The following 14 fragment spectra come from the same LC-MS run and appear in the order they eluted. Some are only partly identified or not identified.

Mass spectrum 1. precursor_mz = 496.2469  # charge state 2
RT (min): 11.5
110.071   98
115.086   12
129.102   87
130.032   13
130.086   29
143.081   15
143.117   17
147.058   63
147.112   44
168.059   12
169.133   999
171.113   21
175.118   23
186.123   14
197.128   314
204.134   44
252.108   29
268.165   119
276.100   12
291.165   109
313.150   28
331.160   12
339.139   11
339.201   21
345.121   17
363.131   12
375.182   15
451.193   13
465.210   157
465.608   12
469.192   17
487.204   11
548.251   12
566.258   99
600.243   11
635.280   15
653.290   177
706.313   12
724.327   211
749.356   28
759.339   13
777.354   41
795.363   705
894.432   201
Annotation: y1 +K (147.11), y2 +G (204.13), y3 +S (291.17), y4 +C[+71.0371] (465.21), y5 +T (566.26), y6 +S (653.29), y7 +A (724.33), y8 +A (795.36), y9 +V (894.43), b2 +PV (197.13), b3 +A (268.17), b4 +A (339.20), y1-H2O (129.10), y1-NH3 (130.09), y2-H2O (186.12), y5-H2O (548.25), y6-H2O (635.28), y7-H2O (706.31), y8-H2O (777.35), a2 (169.13), int(AA-CO) (115.09), int(AA) (143.08), int(VA-CO) (143.12), int(VA) (171.11), int(TC[+71.0371]) (276.10), int(AAST) (331.16), int(STC[+71.0371]-H2O) (345.12), int(STC[+71.0371]) (363.13)
Top candidate: PVAASTC[+71.0371]SGK
Confidence: good, 90%

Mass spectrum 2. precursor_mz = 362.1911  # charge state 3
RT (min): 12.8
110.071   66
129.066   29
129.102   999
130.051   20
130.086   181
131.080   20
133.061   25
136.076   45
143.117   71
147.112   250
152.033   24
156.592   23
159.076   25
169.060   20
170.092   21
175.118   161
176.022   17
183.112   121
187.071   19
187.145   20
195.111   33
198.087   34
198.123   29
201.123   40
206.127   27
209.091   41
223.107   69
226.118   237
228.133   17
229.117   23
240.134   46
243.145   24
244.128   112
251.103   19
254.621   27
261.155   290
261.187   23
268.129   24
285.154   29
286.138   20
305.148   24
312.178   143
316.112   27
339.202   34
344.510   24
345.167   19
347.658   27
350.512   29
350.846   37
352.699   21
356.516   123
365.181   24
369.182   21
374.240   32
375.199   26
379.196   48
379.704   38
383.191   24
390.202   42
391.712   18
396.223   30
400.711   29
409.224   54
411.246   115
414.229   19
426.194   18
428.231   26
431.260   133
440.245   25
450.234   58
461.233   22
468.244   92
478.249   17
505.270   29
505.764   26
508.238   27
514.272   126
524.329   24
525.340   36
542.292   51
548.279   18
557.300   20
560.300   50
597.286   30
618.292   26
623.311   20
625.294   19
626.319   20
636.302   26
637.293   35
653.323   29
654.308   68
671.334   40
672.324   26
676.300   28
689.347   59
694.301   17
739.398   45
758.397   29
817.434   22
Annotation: y1 +K (147.11), y2 +N (261.16), y2²⁺ (131.08), y3 +I (374.24), y4 +G (431.26), y5 +E (560.30), y6 +E (689.35), y7 +K (817.43), y7²⁺ (409.22), y9²⁺ +Q[-17.0265]V (514.27), b2 +GQ[-17.0265] (169.06), b3 +V (268.13), b4 +K (396.22), b6 +EE (654.31), y1-H2O (129.10), y1-NH3 (130.09), y2-H2O (243.15), y2-NH3 (244.13), y4-NH3 (414.23), y5-H2O (542.29), y6-H2O (671.33), y6-NH3 (672.32), y7-NH3²⁺ (400.71), y9-H2O²⁺ (505.27), y9-NH3²⁺ (505.76), b2-NH3 (152.03), b3-NH3 (251.10), b4-NH3 (379.20), b5-NH3 (508.24), b5-NH3²⁺ (254.62), b6-H2O (636.30), b7-NH3 (694.30), b7-NH3²⁺ (347.66), a3 (240.13), precursor-NH3³⁺ (356.52), int(GIN) (285.15), int(EEG) (316.11), int(Q[-17.0265]VK) (339.20), int(Q[-17.0265]VKE) (468.24)
Top candidate: GQ[-17.0265]VKEEGINK
Confidence: fair, 75%

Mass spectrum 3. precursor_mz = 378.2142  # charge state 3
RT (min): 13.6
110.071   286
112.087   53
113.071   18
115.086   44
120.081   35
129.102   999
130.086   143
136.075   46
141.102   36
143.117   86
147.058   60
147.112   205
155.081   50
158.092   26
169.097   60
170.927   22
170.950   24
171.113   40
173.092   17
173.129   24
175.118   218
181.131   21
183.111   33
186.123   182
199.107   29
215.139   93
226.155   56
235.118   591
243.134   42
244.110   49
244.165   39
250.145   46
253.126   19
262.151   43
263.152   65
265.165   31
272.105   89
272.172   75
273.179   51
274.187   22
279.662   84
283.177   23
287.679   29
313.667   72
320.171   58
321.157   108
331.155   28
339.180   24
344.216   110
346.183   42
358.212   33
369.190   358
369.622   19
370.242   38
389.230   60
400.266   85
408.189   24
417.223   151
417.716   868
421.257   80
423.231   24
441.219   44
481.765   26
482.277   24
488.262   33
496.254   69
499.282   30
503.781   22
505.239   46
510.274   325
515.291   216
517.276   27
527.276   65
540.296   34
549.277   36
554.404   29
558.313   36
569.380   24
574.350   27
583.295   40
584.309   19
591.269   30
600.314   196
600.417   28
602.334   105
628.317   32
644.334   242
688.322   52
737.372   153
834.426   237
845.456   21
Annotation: y1 +K (147.11), y2 +C[+71.0371] (321.16), y4 +VP (517.28), y5 +T[-18.0106] (600.31), y6 +H (737.37), y6²⁺ (369.19), y7 +P (834.43), y7²⁺ (417.72), y8²⁺ +K (481.77), y9²⁺ +G (510.27), b2 +IG (171.11), b7²⁺ (358.21), y1-H2O (129.10), y1-NH3 (130.09), y5-NH3 (583.30), b3-H2O²⁺ (141.10), a2 (143.12), int(GKP) (283.18), int(HT[-18.0106]V) (320.17), int(PHT[-18.0106]V) (417.22), int(PHT[-18.0106]VPC[+71.0371]) (688.32), imm H (110.07)
Top candidate: IGKPHT[-18.0106]VPC[+71.0371]K
Confidence: tentative, 40%

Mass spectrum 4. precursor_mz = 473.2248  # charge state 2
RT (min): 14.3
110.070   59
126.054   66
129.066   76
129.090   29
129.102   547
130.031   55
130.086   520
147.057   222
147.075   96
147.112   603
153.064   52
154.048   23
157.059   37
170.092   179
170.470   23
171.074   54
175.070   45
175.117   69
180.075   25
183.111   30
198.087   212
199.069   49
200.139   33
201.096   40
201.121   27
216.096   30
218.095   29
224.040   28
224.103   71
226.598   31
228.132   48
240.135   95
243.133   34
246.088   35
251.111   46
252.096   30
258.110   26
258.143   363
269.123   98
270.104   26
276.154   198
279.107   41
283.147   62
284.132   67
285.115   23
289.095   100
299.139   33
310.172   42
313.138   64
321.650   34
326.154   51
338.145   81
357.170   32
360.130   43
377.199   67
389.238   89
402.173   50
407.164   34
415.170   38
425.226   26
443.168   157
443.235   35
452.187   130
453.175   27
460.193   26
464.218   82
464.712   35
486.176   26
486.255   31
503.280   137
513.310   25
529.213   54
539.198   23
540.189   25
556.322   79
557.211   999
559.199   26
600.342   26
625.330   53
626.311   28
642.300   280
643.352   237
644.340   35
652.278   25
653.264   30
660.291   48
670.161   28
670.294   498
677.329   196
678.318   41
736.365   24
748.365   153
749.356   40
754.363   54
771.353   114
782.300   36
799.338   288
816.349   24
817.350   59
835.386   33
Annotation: y1 +K (147.11), y2 +E (276.15), y3 +L (389.24), y4 +N (503.28), y5 +C[+71.0371] (677.33), y6 +A (748.37), b2 +QS[-18.0106] (198.09), b3 +A (269.12), b4 +C[+71.0371] (443.17), b5 +N (557.21), b6 +L (670.29), b7 +E (799.34), y1-H2O (129.10), y1-NH3 (130.09), y2-H2O (258.14), y4-NH3 (486.26), b2-H2O (180.08), b3-H2O (251.11), b3-NH3 (252.10), b5-H2O (539.20), b5-NH3 (540.19), b6-H2O (652.28), b6-NH3 (653.26), a2 (170.09), a5 (529.21), a6 (642.30), precursor-H2O²⁺ (464.22), precursor-NH3²⁺ (464.71), int(NL-CO) (200.14), int(AC[+71.0371]-CO) (218.10), int(NL) (228.13), int(LE) (243.13), int(AC[+71.0371]) (246.09), int(C[+71.0371]N) (289.10), int(AC[+71.0371]N) (360.13)
Top candidate: QS[-18.0106]AC[+71.0371]NLEK
Confidence: tentative, 40%

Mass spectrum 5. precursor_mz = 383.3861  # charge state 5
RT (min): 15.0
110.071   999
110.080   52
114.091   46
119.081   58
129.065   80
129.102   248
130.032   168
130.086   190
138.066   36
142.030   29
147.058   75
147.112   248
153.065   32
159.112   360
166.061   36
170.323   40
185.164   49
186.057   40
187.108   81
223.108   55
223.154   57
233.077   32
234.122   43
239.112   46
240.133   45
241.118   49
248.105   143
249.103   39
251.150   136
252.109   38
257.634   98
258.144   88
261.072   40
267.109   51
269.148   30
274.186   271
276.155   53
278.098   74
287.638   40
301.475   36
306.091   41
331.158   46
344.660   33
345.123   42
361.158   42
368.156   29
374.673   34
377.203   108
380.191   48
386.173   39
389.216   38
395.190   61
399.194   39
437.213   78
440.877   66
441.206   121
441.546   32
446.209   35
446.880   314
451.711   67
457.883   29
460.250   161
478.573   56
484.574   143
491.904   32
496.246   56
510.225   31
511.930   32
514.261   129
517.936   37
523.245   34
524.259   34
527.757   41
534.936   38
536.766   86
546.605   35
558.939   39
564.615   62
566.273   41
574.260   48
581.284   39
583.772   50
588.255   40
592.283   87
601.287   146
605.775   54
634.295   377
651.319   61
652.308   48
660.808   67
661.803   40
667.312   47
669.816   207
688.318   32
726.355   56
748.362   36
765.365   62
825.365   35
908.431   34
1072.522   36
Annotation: y1 +K (147.11), y2 +E (276.16), y3 +T (377.20), y4 +H (514.26), y4²⁺ (257.63), y5 +H (651.32), y6 +N (765.37), y7²⁺ +H (451.71), y7³⁺ (301.48), y9 +GL (1072.52), y9²⁺ (536.77), y10²⁺ +E (601.29), y11²⁺ +H (669.82), y11³⁺ (446.88), y12²⁺ +L (726.36), y12³⁺ (484.57), y14³⁺ +SV (546.61), y1-H2O (129.10), y1-NH3 (130.09), y2-H2O (258.14), y4-H2O (496.25), y5-NH3 (634.30), y6-NH3²⁺ (374.67), y9-H2O²⁺ (527.76), y10-H2O²⁺ (592.28), y11-H2O²⁺ (660.81), b3-H2O (345.12), a2 (248.11), int(SV-CO) (159.11), int(SV) (187.11), int(LH-CO) (223.15), int(HT) (239.11), int(LH) (251.15), int(HN) (252.11), int(HE) (267.11), int(HTE) (368.16), int(LHE) (380.19), int(LHEG) (437.21), imm H (110.07)
Top candidate: TC[+71.0371]SVLHEGLHNHHTEK
Confidence: good, 90%

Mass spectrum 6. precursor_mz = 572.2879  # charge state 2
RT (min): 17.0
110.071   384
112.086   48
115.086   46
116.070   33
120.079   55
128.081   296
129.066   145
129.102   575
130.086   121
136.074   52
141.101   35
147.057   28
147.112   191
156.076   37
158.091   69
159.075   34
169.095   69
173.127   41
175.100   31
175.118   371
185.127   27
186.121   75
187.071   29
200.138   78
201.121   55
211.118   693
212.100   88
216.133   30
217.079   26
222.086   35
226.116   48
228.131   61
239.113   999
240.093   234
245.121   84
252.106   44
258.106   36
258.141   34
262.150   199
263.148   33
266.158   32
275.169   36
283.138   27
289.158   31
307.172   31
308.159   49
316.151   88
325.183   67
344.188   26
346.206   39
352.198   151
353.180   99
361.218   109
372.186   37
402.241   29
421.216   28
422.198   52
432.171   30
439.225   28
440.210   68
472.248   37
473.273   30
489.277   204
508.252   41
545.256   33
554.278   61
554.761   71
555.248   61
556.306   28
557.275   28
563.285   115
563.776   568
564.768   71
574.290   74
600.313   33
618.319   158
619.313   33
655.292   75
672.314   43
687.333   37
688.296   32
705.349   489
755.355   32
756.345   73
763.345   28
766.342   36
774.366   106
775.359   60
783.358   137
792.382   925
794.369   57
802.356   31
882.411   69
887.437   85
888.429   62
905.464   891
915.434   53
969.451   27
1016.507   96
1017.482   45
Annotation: no ion series assigned
Top candidate: no peptide assigned

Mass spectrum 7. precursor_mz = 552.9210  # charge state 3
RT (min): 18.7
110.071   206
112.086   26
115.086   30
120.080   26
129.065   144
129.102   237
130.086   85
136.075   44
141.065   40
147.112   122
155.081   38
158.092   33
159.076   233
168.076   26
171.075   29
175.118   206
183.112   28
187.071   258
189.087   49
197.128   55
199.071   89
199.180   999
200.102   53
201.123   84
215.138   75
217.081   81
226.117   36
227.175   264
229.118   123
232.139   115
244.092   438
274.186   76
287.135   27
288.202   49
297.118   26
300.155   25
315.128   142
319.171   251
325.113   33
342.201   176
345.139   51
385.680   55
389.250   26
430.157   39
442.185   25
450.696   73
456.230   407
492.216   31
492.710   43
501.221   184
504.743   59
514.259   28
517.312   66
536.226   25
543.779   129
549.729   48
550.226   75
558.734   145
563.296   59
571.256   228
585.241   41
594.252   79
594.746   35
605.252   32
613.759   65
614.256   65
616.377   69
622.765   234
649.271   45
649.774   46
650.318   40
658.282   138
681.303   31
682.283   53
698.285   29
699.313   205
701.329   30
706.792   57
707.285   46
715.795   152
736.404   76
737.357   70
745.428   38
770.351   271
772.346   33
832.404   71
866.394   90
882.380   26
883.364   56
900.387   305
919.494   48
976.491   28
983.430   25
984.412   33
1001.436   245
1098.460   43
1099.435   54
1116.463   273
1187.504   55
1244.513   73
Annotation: no ion series assigned
Top candidate: no reliable match

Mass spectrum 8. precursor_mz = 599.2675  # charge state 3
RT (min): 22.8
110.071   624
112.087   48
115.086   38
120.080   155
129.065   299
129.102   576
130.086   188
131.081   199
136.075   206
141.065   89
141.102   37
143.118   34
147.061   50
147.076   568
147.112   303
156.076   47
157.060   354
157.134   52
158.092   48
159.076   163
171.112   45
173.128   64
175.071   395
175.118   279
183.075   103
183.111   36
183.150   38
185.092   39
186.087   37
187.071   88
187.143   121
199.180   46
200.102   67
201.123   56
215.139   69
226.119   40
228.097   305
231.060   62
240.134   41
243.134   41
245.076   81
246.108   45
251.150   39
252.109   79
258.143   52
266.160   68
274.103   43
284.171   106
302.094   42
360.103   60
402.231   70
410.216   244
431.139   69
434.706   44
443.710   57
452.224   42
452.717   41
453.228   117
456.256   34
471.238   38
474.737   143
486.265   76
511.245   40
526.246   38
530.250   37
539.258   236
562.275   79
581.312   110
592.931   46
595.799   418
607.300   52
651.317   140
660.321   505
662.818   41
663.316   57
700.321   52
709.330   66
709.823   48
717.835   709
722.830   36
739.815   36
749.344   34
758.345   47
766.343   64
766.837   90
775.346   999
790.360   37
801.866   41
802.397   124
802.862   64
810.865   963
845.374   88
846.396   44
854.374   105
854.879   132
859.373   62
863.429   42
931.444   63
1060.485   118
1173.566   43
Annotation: y1 +R (175.12), y4 +VNC[+71.0371] (562.28), y6²⁺ +TR (410.22), y7²⁺ +E (474.74), y8²⁺ +E (539.26), y9²⁺ +I (595.80), y10²⁺ +E (660.32), y11²⁺ +D (717.84), y12²⁺ +D (775.35), y13²⁺ +A (810.87), y14²⁺ +S (854.37), b2 +SS (175.07), b3 +A (246.11), y1-NH3 (158.09), y6-NH3 (802.40), y7-NH3 (931.44), y8-NH3 (1060.49), y8-H2O²⁺ (530.25), y9-NH3 (1173.57), y10-H2O²⁺ (651.32), y12-H2O²⁺ (766.34), y12-NH3²⁺ (766.84), y13-H2O²⁺ (801.87), y14-H2O²⁺ (845.37), b2-H2O (157.06), b3-H2O (228.10), a2 (147.08), precursor-H2O³⁺ (592.93), int(SA-CO) (131.08), int(SA-H2O) (141.07), int(SA) (159.08), int(AD) (187.07), int(EI-CO) (215.14), int(DD) (231.06), int(EI) (243.13), int(DE) (245.08), int(SAD) (274.10), int(DDE) (360.10), int(ADDE) (431.14), int(ETRV) (486.27), imm R-NH3 (112.09), y14²⁺ 13C (854.88)
Top candidate: SSADDEIEETRVNC[+71.0371]R with an M+1 precursor
Confidence: good, 90%

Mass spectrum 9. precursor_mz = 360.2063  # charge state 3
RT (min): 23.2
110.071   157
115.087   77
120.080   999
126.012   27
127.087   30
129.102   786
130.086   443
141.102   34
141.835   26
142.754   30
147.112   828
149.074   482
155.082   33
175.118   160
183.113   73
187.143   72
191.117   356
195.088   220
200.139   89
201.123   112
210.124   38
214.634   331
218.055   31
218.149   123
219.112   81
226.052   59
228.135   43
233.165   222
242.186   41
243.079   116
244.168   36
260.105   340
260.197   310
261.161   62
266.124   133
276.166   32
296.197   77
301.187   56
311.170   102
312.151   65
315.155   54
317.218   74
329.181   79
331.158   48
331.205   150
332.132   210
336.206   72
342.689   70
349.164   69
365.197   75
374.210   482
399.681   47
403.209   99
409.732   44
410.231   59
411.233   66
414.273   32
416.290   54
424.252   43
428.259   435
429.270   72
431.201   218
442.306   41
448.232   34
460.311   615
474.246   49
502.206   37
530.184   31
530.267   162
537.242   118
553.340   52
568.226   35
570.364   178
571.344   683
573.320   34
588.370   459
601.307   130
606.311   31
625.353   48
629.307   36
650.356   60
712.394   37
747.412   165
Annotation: y1 +K (147.11), y2 +A (218.15), y3 +V (317.22), y4 +V (416.29), y5 +H (553.34), y6 +N[-17.0265] (650.36), y7 +P (747.41), y7²⁺ (374.21), y8²⁺ +A (409.73), b2 +IF (261.16), y1-H2O (129.10), y1-NH3 (130.09), y2-H2O (200.14), y2-NH3 (201.12), b4-H2O (411.23), a2 (233.17), int(PN[-17.0265]H) (332.13), int(PN[-17.0265]HV) (431.20), int(PN[-17.0265]HVV) (530.27), int(PN[-17.0265]HVVA) (601.31), imm H (110.07), imm F (120.08)
Top candidate: IFAPN[-17.0265]HVVAK
Confidence: fair, 75%

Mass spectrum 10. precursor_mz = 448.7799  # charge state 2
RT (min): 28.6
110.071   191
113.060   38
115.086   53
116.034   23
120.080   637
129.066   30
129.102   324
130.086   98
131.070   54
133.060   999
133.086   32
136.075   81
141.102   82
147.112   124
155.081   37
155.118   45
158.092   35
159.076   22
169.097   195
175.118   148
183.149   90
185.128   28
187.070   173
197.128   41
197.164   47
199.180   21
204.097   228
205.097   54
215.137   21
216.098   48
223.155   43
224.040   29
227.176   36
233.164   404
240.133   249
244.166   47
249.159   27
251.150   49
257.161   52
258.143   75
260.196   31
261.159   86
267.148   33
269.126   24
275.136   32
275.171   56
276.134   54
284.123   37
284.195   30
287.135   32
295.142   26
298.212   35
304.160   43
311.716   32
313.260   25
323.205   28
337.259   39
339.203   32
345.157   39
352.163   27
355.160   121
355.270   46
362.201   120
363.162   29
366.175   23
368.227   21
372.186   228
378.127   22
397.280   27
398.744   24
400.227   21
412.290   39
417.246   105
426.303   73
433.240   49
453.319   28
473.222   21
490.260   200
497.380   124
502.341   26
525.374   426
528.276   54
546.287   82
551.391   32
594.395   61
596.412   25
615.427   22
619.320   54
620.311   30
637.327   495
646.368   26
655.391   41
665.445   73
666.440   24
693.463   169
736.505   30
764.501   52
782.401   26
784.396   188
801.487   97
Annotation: y1 +N (133.06), y2 +A (204.10), y3 +A (275.14), y4 +P (372.19), b3 +KLL (355.27), b4 +A (426.30), b5 +V (525.37), b6²⁺ +P (311.72), b7 +A (693.46), b8 +A (764.50), y1-NH3 (116.03), y2-NH3 (187.07), y4-NH3 (355.16), b3-H2O (337.26), a5 (497.38), a8 (736.51), int(PAA) (240.13), int(LAV) (284.20), int(LLA) (298.21), int(AVPA) (339.20), int(LLAV) (397.28)
Top candidate: KLLAVPAAN
Confidence: firm, 99%

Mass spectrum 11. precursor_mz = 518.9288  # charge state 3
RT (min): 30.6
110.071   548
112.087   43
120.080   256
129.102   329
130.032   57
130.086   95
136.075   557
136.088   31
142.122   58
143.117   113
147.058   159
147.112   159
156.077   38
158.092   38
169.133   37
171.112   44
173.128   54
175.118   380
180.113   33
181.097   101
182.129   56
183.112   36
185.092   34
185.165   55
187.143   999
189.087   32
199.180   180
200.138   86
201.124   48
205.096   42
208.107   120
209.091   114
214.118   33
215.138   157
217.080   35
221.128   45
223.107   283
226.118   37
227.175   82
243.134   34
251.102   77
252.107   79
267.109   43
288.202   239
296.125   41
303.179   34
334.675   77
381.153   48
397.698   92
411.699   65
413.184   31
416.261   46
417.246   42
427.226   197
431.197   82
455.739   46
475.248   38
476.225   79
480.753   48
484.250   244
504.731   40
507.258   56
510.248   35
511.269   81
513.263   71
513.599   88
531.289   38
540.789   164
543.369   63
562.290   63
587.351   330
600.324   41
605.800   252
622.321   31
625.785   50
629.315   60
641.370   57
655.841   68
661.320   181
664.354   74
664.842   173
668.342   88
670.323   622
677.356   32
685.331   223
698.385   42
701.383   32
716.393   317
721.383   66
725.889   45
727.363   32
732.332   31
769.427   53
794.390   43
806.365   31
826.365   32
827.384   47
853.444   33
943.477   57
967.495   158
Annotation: y1 +R (175.12), y4 +VLR (543.37), y7²⁺ +C[+71.0371]QD (480.75), y8²⁺ +Y (562.29), y9²⁺ +S (605.80), y10²⁺ +E (670.32), b2 +TI (215.14), y1-NH3 (158.09), y5-NH3 (641.37), y6-NH3 (769.43), y7-NH3 (943.48), y10-H2O²⁺ (661.32), a2 (187.14), imm R-NH3 (112.09), imm Y (136.08)
Top candidate: TIESYC[+71.0371]QDVLRR with an M+1 precursor
Confidence: good, 90%

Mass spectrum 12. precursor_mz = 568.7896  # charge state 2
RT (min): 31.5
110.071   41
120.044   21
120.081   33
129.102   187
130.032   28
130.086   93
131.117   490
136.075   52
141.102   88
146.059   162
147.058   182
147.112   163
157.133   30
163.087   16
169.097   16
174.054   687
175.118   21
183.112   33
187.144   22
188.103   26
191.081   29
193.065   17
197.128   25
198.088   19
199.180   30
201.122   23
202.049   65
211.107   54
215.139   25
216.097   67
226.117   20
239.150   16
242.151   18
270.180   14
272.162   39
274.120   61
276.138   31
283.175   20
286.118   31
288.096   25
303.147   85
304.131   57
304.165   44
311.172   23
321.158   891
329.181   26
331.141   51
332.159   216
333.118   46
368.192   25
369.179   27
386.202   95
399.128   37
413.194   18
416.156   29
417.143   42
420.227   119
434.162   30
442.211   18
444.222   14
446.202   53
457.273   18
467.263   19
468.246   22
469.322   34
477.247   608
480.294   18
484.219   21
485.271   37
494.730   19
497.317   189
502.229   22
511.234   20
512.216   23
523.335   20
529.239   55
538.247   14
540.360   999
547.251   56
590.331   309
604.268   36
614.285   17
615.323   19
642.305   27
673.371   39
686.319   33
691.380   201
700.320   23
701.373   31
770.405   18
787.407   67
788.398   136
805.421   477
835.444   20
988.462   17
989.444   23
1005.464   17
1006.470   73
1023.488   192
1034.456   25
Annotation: y1 +K (147.11), y2 +C[+71.0371] (321.16), y3 +V (420.23), y4 +G (477.25), y5 +L (590.33), y6 +T (691.38), y7 +N (805.42), y8 +W[+31.9898] (1023.49), b2 +LW[+31.9898] (332.16), b3 +N (446.20), b4 +T (547.25), y1-H2O (129.10), y1-NH3 (130.09), y2-H2O (303.15), y2-NH3 (304.13), y6-H2O (673.37), y7-H2O (787.41), y7-NH3 (788.40), y8-NH3 (1006.47), b4-H2O (529.24), a2 (304.17), int(TL-CO) (187.14), int(NT-CO) (188.10), int(TL-H2O) (197.13), int(NT-H2O) (198.09), int(TL) (215.14), int(NT) (216.10), int(LGV) (270.18), int(TLG) (272.16), int(VC[+71.0371]) (274.12), int(NTL-H2O) (311.17), int(NTL) (329.18), int(GVC[+71.0371]) (331.14), int(W[+31.9898]N) (333.12), int(NTLG) (386.20), int(W[+31.9898]NT-H2O) (416.16), int(W[+31.9898]NT) (434.16), int(LGVC[+71.0371]) (444.22)
Top candidate: LW[+31.9898]NTLGVC[+71.0371]K
Confidence: tentative, 40%

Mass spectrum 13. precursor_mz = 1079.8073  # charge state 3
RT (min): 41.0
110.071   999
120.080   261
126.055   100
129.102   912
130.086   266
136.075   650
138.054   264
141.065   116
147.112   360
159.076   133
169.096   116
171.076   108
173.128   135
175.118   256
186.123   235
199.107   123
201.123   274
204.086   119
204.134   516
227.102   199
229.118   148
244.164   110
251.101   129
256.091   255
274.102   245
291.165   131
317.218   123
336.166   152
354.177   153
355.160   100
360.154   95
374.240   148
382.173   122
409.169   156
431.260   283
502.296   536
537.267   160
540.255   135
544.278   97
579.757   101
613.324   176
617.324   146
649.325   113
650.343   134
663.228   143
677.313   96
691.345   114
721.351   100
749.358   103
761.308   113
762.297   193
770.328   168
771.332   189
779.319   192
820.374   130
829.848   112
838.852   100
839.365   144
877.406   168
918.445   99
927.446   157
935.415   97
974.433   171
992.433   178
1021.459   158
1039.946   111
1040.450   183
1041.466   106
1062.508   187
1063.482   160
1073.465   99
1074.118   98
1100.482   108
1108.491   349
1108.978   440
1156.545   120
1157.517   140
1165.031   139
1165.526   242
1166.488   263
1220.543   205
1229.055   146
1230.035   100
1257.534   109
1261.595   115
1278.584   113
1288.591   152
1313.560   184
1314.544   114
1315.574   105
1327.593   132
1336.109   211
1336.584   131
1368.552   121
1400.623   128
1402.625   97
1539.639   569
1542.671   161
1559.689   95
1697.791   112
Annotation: y1 +K (147.11), y2 +G (204.13), y3 +L (317.22), y4 +G (374.24), y5 +G (431.26), y6 +A (502.30), y7 +D (617.32), y9 +EM (877.41), y10 +D (992.43), y11 +C[+71.0371] (1166.49), y12 +F (1313.56), y14 +PE (1539.64), y14²⁺ (770.33), y15²⁺ +H (838.85), y18²⁺ +GTI (974.43), y19²⁺ +M (1039.95), y20²⁺ +H (1108.49), y21²⁺ +I (1165.03), y22²⁺ +Q (1229.06), y23²⁺ +V (1278.58), b2 +GT (159.08), b3 +D (274.10), b7 (779.32), b10 +QIH (1157.52), y1-H2O (129.10), y1-NH3 (130.09), y2-H2O (186.12), y15-H2O²⁺ (829.85), y22-NH3²⁺ (1220.54), b2-H2O (141.07), b3-H2O (256.09), b6-NH3 (663.23), b7-H2O (761.31), b7-NH3 (762.30), b14-NH3 (1542.67), precursor-NH3³⁺ (1073.47), int(PE-CO) (199.11), int(PE) (227.10), imm H (110.07), imm F (120.08), imm Y (136.08), y19²⁺ 13C (1040.45), y21²⁺ 13C (1165.53)
Top candidate: GTDYENVQIHMGTIHPEFC[+71.0371]DEMDAGGLGK with an M+2 precursor
Confidence: good, 90%

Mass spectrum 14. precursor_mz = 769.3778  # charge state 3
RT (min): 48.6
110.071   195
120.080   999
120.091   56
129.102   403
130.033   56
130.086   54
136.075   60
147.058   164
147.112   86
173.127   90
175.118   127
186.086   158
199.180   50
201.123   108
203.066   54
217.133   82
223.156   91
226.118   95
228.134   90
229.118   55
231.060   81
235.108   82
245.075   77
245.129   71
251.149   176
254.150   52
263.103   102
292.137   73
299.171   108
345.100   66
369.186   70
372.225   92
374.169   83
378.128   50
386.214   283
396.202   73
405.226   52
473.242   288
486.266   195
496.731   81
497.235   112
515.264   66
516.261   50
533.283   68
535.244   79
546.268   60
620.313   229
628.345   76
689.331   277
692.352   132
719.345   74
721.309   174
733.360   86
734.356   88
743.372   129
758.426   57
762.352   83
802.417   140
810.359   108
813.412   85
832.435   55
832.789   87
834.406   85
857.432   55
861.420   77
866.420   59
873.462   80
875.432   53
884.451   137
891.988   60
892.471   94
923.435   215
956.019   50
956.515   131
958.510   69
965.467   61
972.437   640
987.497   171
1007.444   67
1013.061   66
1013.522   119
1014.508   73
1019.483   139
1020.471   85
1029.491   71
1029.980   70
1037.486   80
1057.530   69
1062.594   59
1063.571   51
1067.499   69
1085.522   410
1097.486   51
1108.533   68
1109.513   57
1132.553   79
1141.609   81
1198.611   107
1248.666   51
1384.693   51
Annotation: no ion series assigned
Top candidate: no confident match

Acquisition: The sample comes from Homo sapiens. The sample: strain: A549; material: cell lysate immunoprecipitate; genotype: FGFR3 overexpression; extract: anti-FLAG immunoprecipitation. Cleaved with trypsin. Which instrument and fragmentation? Orbitrap Exploris 480 and HCD.